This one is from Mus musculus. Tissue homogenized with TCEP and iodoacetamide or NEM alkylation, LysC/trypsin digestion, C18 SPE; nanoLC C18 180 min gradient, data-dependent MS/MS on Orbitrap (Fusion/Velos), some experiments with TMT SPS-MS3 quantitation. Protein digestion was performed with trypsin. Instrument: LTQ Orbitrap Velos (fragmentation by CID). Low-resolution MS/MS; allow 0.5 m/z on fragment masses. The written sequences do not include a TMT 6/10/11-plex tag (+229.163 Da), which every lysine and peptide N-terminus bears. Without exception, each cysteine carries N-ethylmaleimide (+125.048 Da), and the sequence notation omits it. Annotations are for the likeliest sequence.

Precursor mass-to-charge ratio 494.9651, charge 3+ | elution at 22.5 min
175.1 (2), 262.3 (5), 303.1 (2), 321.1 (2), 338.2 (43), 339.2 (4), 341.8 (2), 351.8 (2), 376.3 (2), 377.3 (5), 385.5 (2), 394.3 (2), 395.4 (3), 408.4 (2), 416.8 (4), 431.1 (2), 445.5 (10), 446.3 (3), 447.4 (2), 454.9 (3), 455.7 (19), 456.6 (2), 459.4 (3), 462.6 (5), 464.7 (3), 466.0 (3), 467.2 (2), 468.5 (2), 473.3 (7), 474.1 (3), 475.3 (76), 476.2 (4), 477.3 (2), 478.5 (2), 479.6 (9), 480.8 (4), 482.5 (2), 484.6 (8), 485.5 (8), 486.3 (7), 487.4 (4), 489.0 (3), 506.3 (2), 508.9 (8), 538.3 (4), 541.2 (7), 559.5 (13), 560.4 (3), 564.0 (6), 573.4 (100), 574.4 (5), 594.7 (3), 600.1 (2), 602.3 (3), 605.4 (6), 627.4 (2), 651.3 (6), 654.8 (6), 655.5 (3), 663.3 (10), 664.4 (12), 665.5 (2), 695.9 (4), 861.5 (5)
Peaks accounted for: {"y1": 175.1, "y2": 338.2, "y3": 467.2, "y4": 538.3, "y5": 651.3, "y7": 861.5, "b7++": 508.9, "b8++": 573.4}
Proposed peptide: HRVPLLAEYR
Match probability: 0.99
Lower-ranked matches: -
PTMs: only the fixed ones
Chemical formula: C65[13C]4H112N19[15N]O16
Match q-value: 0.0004
Species: Mus musculus
Measured neutral mass: 1481.873 Da
Residues the ladder does not order: H1-V3, P4-L5